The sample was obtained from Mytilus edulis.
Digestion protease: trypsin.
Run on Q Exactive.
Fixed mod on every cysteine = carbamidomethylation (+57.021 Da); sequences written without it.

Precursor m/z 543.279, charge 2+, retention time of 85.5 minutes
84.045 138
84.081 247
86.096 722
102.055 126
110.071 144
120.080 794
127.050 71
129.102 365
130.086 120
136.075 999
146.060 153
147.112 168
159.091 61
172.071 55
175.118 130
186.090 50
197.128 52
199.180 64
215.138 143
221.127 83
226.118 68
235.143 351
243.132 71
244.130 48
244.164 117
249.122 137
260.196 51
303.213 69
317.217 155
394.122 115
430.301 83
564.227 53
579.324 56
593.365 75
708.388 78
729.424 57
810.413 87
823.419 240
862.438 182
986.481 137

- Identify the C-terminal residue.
  Lysine, written K.

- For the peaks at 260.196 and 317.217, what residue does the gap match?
  The match is glycine (G): gap 57.021, residue mass 57.021.

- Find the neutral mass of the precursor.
  1084.543 Da, i.e. (m/z − 1.00728) × 2.

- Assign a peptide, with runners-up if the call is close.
    VYDDYLGLK (prob. 99%)

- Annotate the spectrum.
  84.081 = imm K-17, 86.096 = imm L/I, 129.102 = y1-18, 130.086 = y1-17, 136.075 = imm Y, 147.112 = y1, 235.143 = a2, 260.196 = y2, 317.217 = y3, 394.122 = int(YDD), 430.301 = y4, 593.365 = y5, 708.388 = y6, 823.419 = y7, 986.481 = y8

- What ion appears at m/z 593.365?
  That peak, m/z 593.365, is y5: the last 5 residues (YLGLK), charge 1+.

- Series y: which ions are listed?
  y1, y2, y3, y4, y5, y6, y7 and y8.

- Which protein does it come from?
  J domain-containing protein (MEDL_1319, A0A8S3PPS7), residues 111 to 119.